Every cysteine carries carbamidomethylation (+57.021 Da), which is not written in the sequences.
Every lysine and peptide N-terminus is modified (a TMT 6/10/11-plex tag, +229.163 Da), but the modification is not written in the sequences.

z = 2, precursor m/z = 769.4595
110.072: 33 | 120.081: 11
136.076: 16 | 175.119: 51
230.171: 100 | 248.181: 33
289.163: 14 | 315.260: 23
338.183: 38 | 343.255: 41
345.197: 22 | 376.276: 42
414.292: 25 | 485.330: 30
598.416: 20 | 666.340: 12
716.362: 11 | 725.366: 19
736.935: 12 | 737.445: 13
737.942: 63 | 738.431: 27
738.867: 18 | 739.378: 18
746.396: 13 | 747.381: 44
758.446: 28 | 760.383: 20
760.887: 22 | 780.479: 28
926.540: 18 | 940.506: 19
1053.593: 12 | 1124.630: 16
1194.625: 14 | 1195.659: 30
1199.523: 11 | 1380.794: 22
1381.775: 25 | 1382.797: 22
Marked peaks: 175.119 y1, 780.479 y7, 940.506 y8, 1053.593 y9, 1124.630 y10, 1195.659 y11, 343.255 b1, 414.292 b2, 485.330 b3, 598.416 b4, 758.446 b5, 926.540 b7, 315.260 a1, 230.171 cleaved tag
Sequence: LAALCPAPVLQR [confident, 99%]
PTMs: only the fixed ones
Chemical formula: C66[13C]4H121N18[15N]O17S
Theoretical neutral mass: 1536.9013 Da
Error: +2.0 ppm
Intensity explained: 43%
Source protein: Cullin-associated NEDD8-dissociated protein 2 (Cand2, Q9R0L4)
Precursor neutral mass: 1536.904 Da

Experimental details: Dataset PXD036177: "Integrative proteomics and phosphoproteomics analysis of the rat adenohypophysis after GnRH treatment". Material from Rattus norvegicus was analysed. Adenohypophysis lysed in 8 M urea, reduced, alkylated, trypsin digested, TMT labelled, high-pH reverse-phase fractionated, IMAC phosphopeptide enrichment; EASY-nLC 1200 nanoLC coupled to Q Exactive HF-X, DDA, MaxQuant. The sample: material: adenohypophysis; multiplexed conditions: negative control and GnRH (gonadorelin) treated. Proteolytic enzyme: trypsin. Fragmented by HCD.